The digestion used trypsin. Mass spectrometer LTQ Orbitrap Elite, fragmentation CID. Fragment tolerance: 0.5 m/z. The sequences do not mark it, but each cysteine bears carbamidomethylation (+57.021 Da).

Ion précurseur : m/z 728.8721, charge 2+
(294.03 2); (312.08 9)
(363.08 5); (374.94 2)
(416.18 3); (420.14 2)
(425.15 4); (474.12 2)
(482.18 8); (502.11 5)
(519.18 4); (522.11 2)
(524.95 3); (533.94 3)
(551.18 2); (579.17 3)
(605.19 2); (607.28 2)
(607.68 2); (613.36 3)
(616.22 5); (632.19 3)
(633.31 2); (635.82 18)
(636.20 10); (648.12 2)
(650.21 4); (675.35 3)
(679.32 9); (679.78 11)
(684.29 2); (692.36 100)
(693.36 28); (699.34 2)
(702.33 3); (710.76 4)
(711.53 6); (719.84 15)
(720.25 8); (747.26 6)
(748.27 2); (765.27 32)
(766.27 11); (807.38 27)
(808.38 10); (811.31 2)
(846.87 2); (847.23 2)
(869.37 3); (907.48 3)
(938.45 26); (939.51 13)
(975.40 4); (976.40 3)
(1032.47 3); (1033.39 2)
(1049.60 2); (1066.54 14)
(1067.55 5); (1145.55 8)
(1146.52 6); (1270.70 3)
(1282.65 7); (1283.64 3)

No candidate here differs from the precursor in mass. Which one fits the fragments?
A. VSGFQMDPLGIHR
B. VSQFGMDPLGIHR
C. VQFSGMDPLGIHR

Best fit: A

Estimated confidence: near certain
Labelled peaks: y2+ 312.08 | y3+ 425.15 | y4+ 482.18 | y6+ 692.36 | y7+ 807.38 | y8+ 938.45 | y9+ 1066.54 | y10++ 607.28 | y11+ 1270.70 | y11++ 635.82 | y12++ 679.78 | b5+ 519.18 | b6+ 650.21 | b7+ 765.27 | b9+ 975.40 | b10+ 1032.47 | b11+ 1145.55 | b12+ 1282.65 | y2-H2O+ 294.03 | y6-NH3+ 675.35 | b5-NH3+ 502.11 | b6-H2O+ 632.19 | b7-H2O+ 747.26 | a4+ 363.08 | parent-H2O++ 719.84 | y6+ isotope 693.36 | b7+ isotope 766.27 | y7+ isotope 808.38 | y8+ isotope 939.51 | b9+ isotope 976.40 | b10+ isotope 1033.39 | y9+ isotope 1067.55 | b11+ isotope 1146.52 | b12+ isotope 1283.64